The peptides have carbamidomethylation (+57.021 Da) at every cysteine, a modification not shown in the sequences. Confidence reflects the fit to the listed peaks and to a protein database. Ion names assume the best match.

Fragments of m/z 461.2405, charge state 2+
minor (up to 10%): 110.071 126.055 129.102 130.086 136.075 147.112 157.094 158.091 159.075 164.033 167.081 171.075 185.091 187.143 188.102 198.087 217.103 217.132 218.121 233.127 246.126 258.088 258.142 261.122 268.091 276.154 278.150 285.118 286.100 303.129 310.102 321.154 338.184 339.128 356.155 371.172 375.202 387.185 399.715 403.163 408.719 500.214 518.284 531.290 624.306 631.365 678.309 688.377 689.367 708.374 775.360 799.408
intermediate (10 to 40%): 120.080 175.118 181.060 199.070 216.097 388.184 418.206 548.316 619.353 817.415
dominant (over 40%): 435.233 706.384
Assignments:
ion	m/z
y(1) +R	175.118
y(2) +Y	338.184
y(3) +P	435.233
y(4) +L	548.316
y(5) +A	619.353
y(6) +S	706.384
b(2) +SQ	216.097
b(3) +S	303.129
y(1)-NH3	158.091
y(2)-NH3	321.154
y(3)-NH3	418.206
y(4)-NH3	531.290
y(6)-H2O	688.377
y(7)-NH3	817.415
y(7)-H2O^2	408.719
b(2)-H2O	198.087
b(2)-NH3	199.070
b(3)-H2O	285.118
b(3)-NH3	286.100
b(4)-H2O	356.155
a(2)	188.102
internal SA	159.075
internal PY-CO	233.127
internal PY	261.122
imm(Y)	136.075
Top hit: SQSALPYR
Posterior probability: 99%
Modified residues: none; Bonds covered: 6 of 7; Taxon: Homo sapiens; Observed mass: 920.466 Da; Cleavage: one end was not made by the enzyme; Order not shown by the fragments: S1-Q2

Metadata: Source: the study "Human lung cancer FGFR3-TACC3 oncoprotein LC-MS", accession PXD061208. This sample is of Homo sapiens origin. Experimental condition: strain: A549; material: cell lysate immunoprecipitate; genotype: FGFR3 overexpression; extract: anti-FLAG immunoprecipitation. The sample was digested using trypsin. Mass spectrometer: Orbitrap Exploris 480. Fragmentation method: HCD.